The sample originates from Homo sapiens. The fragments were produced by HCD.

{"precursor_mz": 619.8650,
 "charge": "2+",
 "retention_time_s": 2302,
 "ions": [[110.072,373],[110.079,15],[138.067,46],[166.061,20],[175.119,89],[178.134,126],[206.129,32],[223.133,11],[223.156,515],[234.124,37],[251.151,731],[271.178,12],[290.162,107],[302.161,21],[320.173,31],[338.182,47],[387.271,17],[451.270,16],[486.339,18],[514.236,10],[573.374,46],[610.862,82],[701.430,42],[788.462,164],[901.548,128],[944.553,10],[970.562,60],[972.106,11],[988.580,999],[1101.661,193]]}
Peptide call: HLSLSQSVVLR (very high)
Mass error: +0.9 ppm
Intensity explained: 89%
Order not shown by the fragments: V9-L10
Interpreted peaks: 110.072 = H immonium, 175.119 = y1+, 223.156 = a2+, 251.151 = b2+, 271.178 = y2-NH3+, 320.173 = b3-H2O+, 338.182 = b3+, 387.271 = y3+, 451.270 = b4+, 486.339 = y4+, 573.374 = y5+, 610.862 = p-H2O++, 701.430 = y6+, 788.462 = y7+, 901.548 = y8+, 970.562 = y9-H2O+, 988.580 = y9+, 1101.661 = y10+